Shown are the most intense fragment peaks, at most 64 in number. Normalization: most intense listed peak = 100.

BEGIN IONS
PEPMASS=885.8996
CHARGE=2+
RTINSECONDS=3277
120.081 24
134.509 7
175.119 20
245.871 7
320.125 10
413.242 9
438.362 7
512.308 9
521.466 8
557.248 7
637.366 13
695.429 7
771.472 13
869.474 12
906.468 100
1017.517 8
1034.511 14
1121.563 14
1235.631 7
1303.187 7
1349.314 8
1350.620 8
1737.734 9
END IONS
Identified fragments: 175.119 y1, 637.366 y5, 906.468 y8, 1034.511 y9, 1121.563 y10, 1350.620 y12, 320.125 b3, 1017.517 y9-NH3, 120.081 imm(F)
Best match: DGFTDNSQPGDFTLTR
Probability correct: 90%
Modifications: none
Theoretical neutral mass: 1769.7857 Da
Precursor error: -0.6 ppm
Explained intensity: 65%
Cleavages seen: 7 of 15
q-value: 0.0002
Protein match: DNA, SC038 (AO090038000131, Q2U395)
Location: 309-324
Observed mass: 1769.785 Da

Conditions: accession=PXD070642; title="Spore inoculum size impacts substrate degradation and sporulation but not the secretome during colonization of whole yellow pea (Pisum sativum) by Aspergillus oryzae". The study's record names Lathyrus oleraceus and Aspergillus oryzae RIB40. The study asks how spore inoculum size affects solid-state fermentation of whole yellow pea by Aspergillus oryzae, grown for 7 days. Aqueous extracts of colonized peas from different inoculum sizes were compared by secretome proteomics, alongside enzyme assays, colonization, biomass loss and sporulation. Recorded for this sample: material: aqueous extract of colonized pea; time: 7 days; medium: whole yellow pea (solid-state fermentation). Digest: trypsin. Mass spectrometer used: Orbitrap Exploris 480.